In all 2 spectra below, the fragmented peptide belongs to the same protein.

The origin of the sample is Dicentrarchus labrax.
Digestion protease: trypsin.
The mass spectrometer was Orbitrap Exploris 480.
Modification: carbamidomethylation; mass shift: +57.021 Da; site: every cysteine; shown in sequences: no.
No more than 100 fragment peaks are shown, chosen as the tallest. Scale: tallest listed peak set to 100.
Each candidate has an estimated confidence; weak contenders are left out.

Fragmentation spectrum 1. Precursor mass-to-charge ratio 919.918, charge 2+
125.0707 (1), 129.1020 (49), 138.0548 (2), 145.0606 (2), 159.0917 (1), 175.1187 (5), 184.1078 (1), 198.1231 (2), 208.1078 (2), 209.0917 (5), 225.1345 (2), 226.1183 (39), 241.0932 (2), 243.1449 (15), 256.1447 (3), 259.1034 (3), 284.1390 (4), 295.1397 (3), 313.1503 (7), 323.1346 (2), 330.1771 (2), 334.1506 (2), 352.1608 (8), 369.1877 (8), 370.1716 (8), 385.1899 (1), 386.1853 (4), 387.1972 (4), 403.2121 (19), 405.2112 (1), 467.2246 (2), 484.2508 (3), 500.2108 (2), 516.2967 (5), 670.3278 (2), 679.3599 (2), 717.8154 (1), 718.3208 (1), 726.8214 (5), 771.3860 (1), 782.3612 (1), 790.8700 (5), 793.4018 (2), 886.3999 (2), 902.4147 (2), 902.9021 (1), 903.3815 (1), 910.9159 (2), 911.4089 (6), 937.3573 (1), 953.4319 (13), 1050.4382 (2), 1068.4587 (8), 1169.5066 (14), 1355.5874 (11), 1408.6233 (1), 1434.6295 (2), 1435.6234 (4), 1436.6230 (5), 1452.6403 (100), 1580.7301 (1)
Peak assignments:
- y(1), 175.1187
- y(3), 403.2121
- y(4), 516.2967
- y(5), 679.3599
- y(6), 793.4018
- y(7), 953.4319
- y(8), 1068.4587
- y(9), 1169.5066
- y(10), 1355.5874
- y(11), 1452.6403
- y(11)++, 726.8214
- y(12), 1580.7301
- y(12)++, 790.8700
- b(2), 145.0606
- b(3), 259.1034
- b(4), 387.1972
- b(5), 484.2508
- b(6), 670.3278
- b(8), 886.3999
- b(12), 1436.6230
- y(11)-H2O, 1434.6295
- y(11)-NH3, 1435.6234
- y(11)-H2O++, 717.8154
- y(12)-NH3++, 782.3612
- b(3)-H2O, 241.0932
- b(4)-H2O, 369.1877
- b(4)-NH3, 370.1716
- b(5)-NH3, 467.2246
- a(12), 1408.6233
- parent-H2O++, 910.9159
- parent-NH3++, 911.4089
- NK internal, 243.1449
- PW-CO internal, 256.1447
- PW internal, 284.1390
- SNK internal, 330.1771
- PWTD internal, 500.2108
- imm W, 159.0917
- y(11)-H2O++ isotope, 718.3208
What it could be:
1) GSNKPWTDCNYLPMR, 0.99

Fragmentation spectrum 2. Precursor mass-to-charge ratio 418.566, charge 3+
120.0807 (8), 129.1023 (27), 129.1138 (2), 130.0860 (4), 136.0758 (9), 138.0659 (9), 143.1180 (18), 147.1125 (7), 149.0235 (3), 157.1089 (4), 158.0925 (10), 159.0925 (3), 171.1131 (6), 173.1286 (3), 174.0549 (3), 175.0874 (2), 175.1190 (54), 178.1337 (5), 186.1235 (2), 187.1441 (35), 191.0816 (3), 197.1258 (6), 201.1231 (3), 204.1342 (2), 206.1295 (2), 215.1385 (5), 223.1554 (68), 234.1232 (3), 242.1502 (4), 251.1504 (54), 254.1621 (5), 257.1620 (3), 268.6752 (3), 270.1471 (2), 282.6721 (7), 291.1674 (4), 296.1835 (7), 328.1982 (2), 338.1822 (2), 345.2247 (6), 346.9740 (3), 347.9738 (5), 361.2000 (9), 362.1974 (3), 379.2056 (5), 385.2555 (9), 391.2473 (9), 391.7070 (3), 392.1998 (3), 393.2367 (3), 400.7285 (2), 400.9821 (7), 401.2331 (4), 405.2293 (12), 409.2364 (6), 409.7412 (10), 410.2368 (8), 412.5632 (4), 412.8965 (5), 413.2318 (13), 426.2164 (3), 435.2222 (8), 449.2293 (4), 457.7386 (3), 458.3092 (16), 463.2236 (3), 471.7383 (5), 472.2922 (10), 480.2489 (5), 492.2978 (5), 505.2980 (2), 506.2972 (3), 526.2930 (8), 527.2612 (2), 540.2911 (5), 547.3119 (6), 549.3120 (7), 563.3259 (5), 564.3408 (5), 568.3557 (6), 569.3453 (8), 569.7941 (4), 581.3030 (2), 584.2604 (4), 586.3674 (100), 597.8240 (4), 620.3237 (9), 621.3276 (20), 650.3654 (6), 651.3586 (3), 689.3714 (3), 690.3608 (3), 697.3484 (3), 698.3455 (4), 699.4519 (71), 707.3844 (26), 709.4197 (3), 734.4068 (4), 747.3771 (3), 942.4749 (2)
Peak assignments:
- y(1), 175.1190
- y(3), 385.2555
- y(4), 472.2922
- y(5), 690.3608
- y(6), 747.3771
- b(2)++, 157.1089
- b(4)++, 254.1621
- b(5), 564.3408
- b(5)++, 282.6721
- b(6)++, 391.7070
- b(7)++, 435.2222
- b(9)++, 540.2911
- y(1)-NH3, 158.0925
- b(2)-NH3, 296.1835
- b(3)-NH3, 393.2367
- b(5)-NH3, 547.3119
- b(7)-H2O++, 426.2164
- a(1), 129.1138
- parent-H2O+++, 412.5632
- parent-NH3+++, 412.8965
- imm W, 159.0925
What it could be:
1) RRPPGW[+31.9898]SPLR, 0.90

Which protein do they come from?
Cystatin kininogen-type domain-containing protein (kng1, A0A8P4KQN8).

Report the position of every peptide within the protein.
GSNKPWTDCNYLPMR (171-185), RRPPGWSPLR (345-354).

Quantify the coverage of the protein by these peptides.
6% of the protein: 25 of 449 residues.